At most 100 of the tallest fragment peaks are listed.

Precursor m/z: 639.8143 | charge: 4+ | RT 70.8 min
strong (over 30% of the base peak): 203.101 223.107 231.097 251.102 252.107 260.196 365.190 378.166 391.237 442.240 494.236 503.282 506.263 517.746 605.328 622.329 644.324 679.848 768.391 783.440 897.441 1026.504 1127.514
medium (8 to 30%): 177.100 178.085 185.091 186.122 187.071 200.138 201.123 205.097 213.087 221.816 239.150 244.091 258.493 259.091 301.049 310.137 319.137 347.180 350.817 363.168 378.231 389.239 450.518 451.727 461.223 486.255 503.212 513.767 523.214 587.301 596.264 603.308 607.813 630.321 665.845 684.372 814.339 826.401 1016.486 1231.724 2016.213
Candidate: VRADKNVN(+0.98)AGFNAATEEYVDMIK
ID confidence: 0.90
Could also be: none found
PTMs: deamidation on N8
Molecular formula: C110H174N30O38S
Theoretical neutral mass: 2555.2326 Da
Mass error: -1.8 ppm
Explained intensity: 34%
Cleavages seen: 14 of 22
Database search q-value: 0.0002
Organism: Nitrospira moscoviensis
Observed mass: 2555.228 Da
Peak assignments: b2-NH3 = 239.150, internal N(+0.98)AG = 244.091, y2 = 260.196, internal GFN = 319.137, internal YVD = 378.166, y3 = 391.237, b4 = 442.240, y4 = 506.263, b10++ = 513.767, b11++ = 587.301, y5 = 605.328, b12++ = 644.324, b13++ = 679.848, b6 = 684.372, y6 = 768.391, b7 = 783.440, y7 = 897.441, y9 = 1127.514

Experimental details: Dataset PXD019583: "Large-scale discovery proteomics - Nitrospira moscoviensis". Sample from Nitrospira moscoviensis. Proteins were digested with trypsin. These spectra were measured on Q Exactive.